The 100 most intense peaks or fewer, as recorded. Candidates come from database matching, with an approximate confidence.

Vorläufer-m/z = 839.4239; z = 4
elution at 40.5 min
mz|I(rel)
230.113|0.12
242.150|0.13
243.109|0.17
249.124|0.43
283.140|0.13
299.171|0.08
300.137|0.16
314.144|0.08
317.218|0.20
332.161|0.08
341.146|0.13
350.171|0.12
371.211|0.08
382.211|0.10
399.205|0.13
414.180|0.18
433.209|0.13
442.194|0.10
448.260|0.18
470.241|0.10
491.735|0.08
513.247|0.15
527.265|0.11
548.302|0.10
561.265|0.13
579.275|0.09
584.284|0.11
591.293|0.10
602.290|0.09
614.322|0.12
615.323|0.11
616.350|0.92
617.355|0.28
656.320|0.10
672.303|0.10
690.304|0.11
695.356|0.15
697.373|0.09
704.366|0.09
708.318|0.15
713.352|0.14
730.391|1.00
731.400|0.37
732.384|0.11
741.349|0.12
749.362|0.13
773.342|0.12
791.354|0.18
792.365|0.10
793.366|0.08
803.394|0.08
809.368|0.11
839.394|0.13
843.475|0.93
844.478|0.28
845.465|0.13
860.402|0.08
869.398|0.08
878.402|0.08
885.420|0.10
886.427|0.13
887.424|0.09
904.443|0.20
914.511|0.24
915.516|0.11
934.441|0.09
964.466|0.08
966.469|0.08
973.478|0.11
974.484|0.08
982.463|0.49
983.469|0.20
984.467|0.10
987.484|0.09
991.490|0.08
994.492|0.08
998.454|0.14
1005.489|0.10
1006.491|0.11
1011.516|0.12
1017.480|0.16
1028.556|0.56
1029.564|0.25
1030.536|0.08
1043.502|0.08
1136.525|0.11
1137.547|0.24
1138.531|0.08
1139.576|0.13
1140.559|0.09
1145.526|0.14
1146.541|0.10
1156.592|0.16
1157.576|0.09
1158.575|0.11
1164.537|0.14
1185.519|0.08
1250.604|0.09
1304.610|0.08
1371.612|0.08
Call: TFTTQETITNAESAKEWFLQNAINPAMVAK (prob. 99%)
Calculated monoisotopic mass: 3353.6602 Da; Intensity explained: 59%; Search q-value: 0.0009; Protein: Glucose-6-phosphate isomerase (M513_06373, A0A085M671); Position in protein: 362-391; Measured neutral mass: 3353.666 Da; Order taken from the database: T1-F2, T4-Q5, I8-N10, A11-F18, L19-Q20, P25-A26, V28-K30
Interpreted peaks: 730.391: y7+ | 843.475: y8+ | 616.350: y6+ | 1028.556: y10+ | 249.124: b2+ | 731.400: y7+ isotope | 844.478: y8+ isotope | 617.355: y6+ isotope | 1029.564: y10+ isotope | 914.511: y9+ | 1137.547: b10+ | 904.443: b8-H2O+ | 317.218: y3+ | 414.180: int. NPAM | 791.354: b7-H2O+ | 448.260: y4+ | 243.109: int. QN | 300.137: int. PAM | 708.318: b6+ | 1139.576: y11-NH3+ | 399.205: int. PAMV | 283.140: int. NPA | 433.209: b4-H2O+ | 561.265: b5-H2O+ | 242.150: int. LQ | 230.113: int. TQ | 350.171: b3+ | 1011.516: y10-NH3+ | 690.304: b6-H2O+ | 915.516: y9+ isotope | 1006.491: b9-H2O+ isotope | 809.368: b7+ | 1005.489: b9-H2O+ | 470.241: int. PAMVA | 591.293: int. KEWF | 1157.576: y21-H2O++ | 579.275: b5+ | 299.171: int. NAI | 314.144: int. QNA | 1043.502: b18++ | 332.161: b3-H2O+ | 803.394: b15-H2O++

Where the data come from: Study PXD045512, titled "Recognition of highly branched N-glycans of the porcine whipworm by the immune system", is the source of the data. This sample is of Trichuris suis origin. Cleaved with trypsin. The instrument in this experiment was Q Exactive.